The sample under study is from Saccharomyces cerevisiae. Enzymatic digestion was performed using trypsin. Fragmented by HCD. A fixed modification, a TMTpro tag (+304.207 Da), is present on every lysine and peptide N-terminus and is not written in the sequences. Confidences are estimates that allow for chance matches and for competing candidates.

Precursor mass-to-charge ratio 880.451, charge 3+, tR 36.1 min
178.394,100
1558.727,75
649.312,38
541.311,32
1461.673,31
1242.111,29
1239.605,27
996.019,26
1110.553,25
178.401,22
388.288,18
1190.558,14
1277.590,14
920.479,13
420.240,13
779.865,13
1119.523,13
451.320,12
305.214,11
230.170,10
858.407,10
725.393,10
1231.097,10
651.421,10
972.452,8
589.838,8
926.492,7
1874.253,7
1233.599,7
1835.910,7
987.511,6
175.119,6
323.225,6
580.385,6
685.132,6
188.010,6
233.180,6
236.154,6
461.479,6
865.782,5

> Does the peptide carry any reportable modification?
No, nothing to report.

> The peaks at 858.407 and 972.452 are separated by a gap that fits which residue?
Between the peaks lies a gap of 114.045, matching asparagine (N), for which the residue mass is 114.043.

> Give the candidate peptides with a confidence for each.
DGGDKPPSSAFNFSFNTSR
How sure: near certain, 99%
Alternatives: none

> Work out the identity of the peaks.
y1+ = 175.119, y7+ = 858.407, y8+ = 972.452, y9+ = 1119.523, y10+ = 1190.558, y11+ = 1277.590, y13+ = 1461.673, y14+ = 1558.727, y14++ = 779.865, y15++ = 996.019, y18++ = 1110.553, b1+ = 420.240, b4+ = 649.312, b5++ = 541.311, b6++ = 589.838, b9++ = 725.393, y15-NH3++ = 987.511, whole tag = 305.214

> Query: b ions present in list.
b1, b4, b5, b6 and b9.

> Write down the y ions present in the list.
y1, y7, y8, y9, y10, y11, y13, y14, y15 and y18.